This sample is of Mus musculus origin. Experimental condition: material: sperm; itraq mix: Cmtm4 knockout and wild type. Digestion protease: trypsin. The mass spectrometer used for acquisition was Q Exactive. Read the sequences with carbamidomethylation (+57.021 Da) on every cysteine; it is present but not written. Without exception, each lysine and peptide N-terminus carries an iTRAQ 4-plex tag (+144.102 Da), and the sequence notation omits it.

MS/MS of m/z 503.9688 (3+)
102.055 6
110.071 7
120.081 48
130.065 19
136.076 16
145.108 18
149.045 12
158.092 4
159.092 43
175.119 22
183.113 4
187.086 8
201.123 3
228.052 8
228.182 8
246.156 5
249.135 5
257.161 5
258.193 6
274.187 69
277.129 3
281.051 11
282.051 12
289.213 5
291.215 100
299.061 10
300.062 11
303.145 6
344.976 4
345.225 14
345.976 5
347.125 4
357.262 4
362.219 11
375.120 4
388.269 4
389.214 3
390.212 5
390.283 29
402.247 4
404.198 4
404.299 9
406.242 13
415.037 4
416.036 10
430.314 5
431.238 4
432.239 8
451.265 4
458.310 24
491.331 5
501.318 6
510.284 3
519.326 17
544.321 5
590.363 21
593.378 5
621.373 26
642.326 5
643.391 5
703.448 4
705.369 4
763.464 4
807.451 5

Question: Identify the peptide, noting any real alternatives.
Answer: TVIYWLAEVK
Probability: 0.99
Alternatives: -

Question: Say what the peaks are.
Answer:
102.055,immonium E
136.076,immonium Y
145.108,whole tag
159.092,immonium W
246.156,b1
274.187,y1-NH3
291.215,y1
345.225,b2
390.283,y2
430.314,a3
458.310,b3
501.318,y3-H2O
519.326,y3
590.363,y4
593.378,a4
621.373,b4
703.448,y5
807.451,b5

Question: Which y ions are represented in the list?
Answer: y1, y2, y3, y4 and y5.

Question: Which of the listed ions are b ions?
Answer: b1, b2, b3, b4 and b5.

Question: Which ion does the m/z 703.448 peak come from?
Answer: The identity of the m/z 703.448 peak is y5: the last 5 residues (LAEVK), charge 1+.

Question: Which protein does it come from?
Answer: Bis(5'-nucleosyl)-tetraphosphatase [asymmetrical] (Nudt2, P56380), residues 90 to 99.